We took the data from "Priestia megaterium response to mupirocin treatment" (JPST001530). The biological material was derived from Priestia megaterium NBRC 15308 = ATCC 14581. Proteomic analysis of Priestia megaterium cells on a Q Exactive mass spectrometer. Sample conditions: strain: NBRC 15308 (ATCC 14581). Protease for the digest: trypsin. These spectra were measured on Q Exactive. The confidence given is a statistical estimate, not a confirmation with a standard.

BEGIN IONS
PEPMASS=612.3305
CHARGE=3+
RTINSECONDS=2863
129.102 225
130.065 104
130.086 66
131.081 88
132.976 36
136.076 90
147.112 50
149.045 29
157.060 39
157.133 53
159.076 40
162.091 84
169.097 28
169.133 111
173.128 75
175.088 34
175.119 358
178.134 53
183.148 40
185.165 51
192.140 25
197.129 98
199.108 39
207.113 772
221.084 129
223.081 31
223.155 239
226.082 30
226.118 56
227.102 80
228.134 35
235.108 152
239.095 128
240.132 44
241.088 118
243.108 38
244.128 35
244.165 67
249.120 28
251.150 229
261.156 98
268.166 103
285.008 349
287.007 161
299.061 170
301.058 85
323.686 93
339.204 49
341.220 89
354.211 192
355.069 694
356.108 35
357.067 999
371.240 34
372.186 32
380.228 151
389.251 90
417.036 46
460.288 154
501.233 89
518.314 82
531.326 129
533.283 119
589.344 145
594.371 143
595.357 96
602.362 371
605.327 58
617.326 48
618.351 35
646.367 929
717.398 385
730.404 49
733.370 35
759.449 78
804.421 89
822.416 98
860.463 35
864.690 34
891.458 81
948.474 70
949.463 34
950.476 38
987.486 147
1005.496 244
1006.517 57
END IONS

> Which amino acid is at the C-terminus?
It is arginine (R).

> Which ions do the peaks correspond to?
175.12 = y1; 389.25 = y3; 460.29 = y4; 531.33 = y5; 602.36 = y6; 717.40 = y7; 804.42 = y8; 891.46 = y9; 948.47 = y10; 1005.50 = y11; 251.15 = b2; 518.31 = b5; 589.34 = b6; 646.37 = b7; 323.69 = b7++; 759.45 = b8; 380.23 = b8++; 371.24 = y3-H2O; 987.49 = y11-H2O; 223.16 = a2; 226.12 = int AAT-H2O; 244.13 = int AAT; 268.17 = int PVA; 339.20 = int PVAA

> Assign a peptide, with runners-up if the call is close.
HIPVAAGLAGGSSDAAATLR
Probability correct: 0.99

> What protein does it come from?
4-diphosphocytidyl-2-C-methyl-D-erythritol kinase (ispE, A0A0B6AJE6), residues 92 to 111.

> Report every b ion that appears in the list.
b2, b5, b6, b7 and b8.